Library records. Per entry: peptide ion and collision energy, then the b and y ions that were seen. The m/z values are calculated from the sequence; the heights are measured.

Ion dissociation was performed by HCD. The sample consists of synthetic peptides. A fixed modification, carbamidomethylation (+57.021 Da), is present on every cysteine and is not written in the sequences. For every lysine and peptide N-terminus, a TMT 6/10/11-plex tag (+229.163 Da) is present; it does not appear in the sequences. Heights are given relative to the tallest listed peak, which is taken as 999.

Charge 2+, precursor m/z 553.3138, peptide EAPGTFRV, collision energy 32
832.440,280 = b6+
747.415,549 = y7+
685.372,599 = b5+
676.378,519 = y6+
584.324,200 = b4+
522.303,70 = y4+
494.774,999 = b7++
430.250,699 = b2+
421.256,60 = y3+
359.213,589 = b1+
274.187,70 = y2+
118.086,40 = y1+

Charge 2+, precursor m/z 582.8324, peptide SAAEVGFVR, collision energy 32
990.546,250 = b8+
891.477,619 = b7+
848.462,250 = y8+
777.425,160 = y7+
744.409,859 = b6+
706.388,80 = y6+
687.387,260 = b5+
588.319,959 = b4+
577.346,669 = y5+
478.277,110 = y4+
459.276,220 = b3+
421.256,30 = y3+
388.239,190 = b2+
317.202,280 = b1+
274.187,70 = y2+
175.119,999 = y1+

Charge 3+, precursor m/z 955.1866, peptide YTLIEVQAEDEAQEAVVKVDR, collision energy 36
1787.934,42 = y14+
1716.897,42 = y13+
1587.854,83 = y12+
1520.768,83 = b11+
1472.827,83 = y11+
1391.726,125 = b10+
1345.220,166 = b20++
1343.784,166 = y10+
1276.699,125 = b9+
1272.747,208 = y9+
1236.163,83 = y20++
1185.639,83 = y19++
1147.656,125 = b8+
1144.689,250 = y8+
1129.097,83 = y18++
1076.619,291 = b7+
1072.555,125 = y17++
1015.646,250 = y7+
1008.034,83 = y16++
958.500,83 = y15++
948.560,541 = b6+
944.609,125 = y6+
894.470,83 = y14++
858.952,42 = y13++
849.492,999 = b5+
845.541,166 = y5+
794.431,83 = y12++
746.472,125 = y4+
736.917,291 = y11++
720.449,541 = b4+
672.396,208 = y10++
636.877,83 = y9++
607.365,458 = b3+
572.848,42 = y8++
508.327,166 = y7++
494.281,250 = b2+
393.234,291 = b1+
389.214,83 = y3+
290.146,83 = y2+
175.119,500 = y1+

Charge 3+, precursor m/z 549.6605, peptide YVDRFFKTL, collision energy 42
1057.567,102 = b6+
884.544,269 = y5+
763.430,26 = b4+
737.476,307 = y4+
627.874,128 = y8++
607.329,999 = b3+
590.407,525 = y3+
529.287,51 = b6++
520.826,640 = y6++
492.302,602 = b2+
442.776,13 = y5++
393.234,819 = b1+
382.219,487 = b4++
233.150,269 = y2+
132.102,128 = y1+

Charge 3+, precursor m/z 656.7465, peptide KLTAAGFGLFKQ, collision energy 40
1464.898,10 = b10+
1381.804,30 = y11+
1317.829,60 = b9+
1268.720,40 = y10+
1204.745,130 = b8+
1167.672,50 = y9+
1147.724,50 = b7+
1096.635,100 = y8+
1025.598,160 = y7+
1000.656,140 = b6+
968.577,80 = y6+
943.634,110 = b5+
872.597,120 = b4+
821.508,300 = y5+
801.560,100 = b3+
764.487,100 = y4+
732.953,60 = b10++
700.512,70 = b2+
659.418,230 = b9++
651.403,619 = y3+
602.876,939 = b8++
587.428,230 = b1+
574.366,370 = b7++
504.334,619 = y2+
500.831,999 = b6++
472.321,589 = b5++
436.802,739 = b4++
401.284,909 = b3++
350.760,310 = b2++
326.205,20 = y3++
294.218,320 = b1++
147.076,90 = y1+